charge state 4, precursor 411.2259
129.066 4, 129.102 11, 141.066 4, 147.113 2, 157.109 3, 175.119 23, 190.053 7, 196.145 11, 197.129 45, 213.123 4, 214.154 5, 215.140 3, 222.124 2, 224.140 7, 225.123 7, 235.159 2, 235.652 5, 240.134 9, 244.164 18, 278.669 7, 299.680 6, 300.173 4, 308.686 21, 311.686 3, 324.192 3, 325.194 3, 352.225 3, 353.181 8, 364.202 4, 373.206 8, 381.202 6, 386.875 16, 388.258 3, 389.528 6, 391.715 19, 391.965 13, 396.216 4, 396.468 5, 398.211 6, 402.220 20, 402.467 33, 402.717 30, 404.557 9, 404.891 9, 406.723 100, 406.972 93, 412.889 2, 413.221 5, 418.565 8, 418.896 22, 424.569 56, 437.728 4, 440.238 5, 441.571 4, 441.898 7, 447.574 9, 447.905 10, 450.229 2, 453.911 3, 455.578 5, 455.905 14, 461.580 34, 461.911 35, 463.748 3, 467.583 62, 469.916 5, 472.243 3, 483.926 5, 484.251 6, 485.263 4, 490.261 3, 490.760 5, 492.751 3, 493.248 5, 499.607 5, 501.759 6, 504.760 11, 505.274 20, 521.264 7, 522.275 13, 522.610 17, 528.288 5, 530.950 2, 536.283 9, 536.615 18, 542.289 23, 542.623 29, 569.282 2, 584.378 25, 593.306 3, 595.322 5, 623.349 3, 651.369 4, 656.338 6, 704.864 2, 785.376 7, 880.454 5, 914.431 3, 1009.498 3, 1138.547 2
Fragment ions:
406.72 → precursor-H2O^4
406.97 → precursor-NH3^4
467.58 → y10^3
424.57 → y9^3
175.12 → y1
308.69 → y4^2
505.27 → y11^3
244.16 → y3^2
386.88 → y8^3
504.76 → b8-H2O^2
353.18 → b3-H2O
373.21 → y5^2
224.14 → b2-H2O
225.12 → b2-NH3
501.76 → y7^2
656.34 → b10^2
299.68 → y4-H2O^2
235.65 → y3-NH3^2
493.25 → y7-NH3^2
214.15 → a2
880.45 → b7-NH3
440.24 → b7-H2O^2
300.17 → y4-NH3^2
437.73 → y6^2
364.20 → y5-H2O^2
1009.50 → b8-NH3
157.11 → y1-H2O
492.75 → y7-H2O^2
623.35 → b5-NH3
311.69 → b5-H2O^2
1138.55 → b9-NH3
569.28 → b9-H2O^2
Assignment: QLELRQEEERRR
Estimated probability: 99%
PTMs: none
Molecular formula: C66H116N26O23
Calculated mass: 1640.8707 Da
Bond coverage: 11 of 11
Organism: Homo sapiens
Measured neutral mass: 1640.874 Da
Residues whose order the peaks leave open: none

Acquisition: Sample: Homo sapiens. The study identifies SUMO-2 target proteins whose SUMOylation changes under replication stress in human cells. U2OS cells expressing His10-SUMO-2 were treated with hydroxyurea for 0, 2 or 24 hours, with parental U2OS cells as purification control, in five biological replicates; a site-specific approach mapped SUMO-2 acceptor lysines. Sample details: strain: U2OS; extract: His10-SUMO-2 conjugate purification (denaturing). Proteins were proteolysed with trypsin. Fragmentation type: HCD.